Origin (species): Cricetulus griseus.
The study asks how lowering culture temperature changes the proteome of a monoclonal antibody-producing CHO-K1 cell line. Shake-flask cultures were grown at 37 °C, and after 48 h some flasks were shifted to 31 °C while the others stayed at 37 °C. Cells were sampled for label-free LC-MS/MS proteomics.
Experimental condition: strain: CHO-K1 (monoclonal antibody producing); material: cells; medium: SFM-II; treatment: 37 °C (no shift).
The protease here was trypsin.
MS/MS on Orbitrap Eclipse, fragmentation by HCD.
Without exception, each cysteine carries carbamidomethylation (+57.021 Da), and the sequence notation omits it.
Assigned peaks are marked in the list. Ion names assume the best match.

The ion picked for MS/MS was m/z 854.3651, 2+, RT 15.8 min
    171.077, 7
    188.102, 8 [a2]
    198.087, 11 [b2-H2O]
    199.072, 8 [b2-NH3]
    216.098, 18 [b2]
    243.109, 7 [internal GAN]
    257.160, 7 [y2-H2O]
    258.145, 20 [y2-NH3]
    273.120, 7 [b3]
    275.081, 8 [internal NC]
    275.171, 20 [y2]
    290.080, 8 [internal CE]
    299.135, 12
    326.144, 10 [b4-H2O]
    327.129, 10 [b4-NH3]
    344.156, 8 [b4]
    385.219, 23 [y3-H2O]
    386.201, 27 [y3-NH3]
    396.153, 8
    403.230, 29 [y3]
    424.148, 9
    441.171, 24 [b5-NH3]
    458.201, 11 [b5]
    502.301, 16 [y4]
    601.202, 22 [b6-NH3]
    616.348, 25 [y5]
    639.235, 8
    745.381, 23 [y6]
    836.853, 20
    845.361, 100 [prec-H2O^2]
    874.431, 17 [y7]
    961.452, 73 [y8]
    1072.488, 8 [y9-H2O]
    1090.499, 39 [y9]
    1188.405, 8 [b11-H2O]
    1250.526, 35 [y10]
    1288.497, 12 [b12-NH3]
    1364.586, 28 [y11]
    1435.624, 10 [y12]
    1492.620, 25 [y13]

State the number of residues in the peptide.
A total of 15 residues.

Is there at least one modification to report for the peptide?
The answer is no.

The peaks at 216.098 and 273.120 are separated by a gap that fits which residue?
Gap of 57.022 observed, consistent with residue mass 57.021 for glycine (G).

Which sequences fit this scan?
QSGANCESEENVQQK
Confidence: very high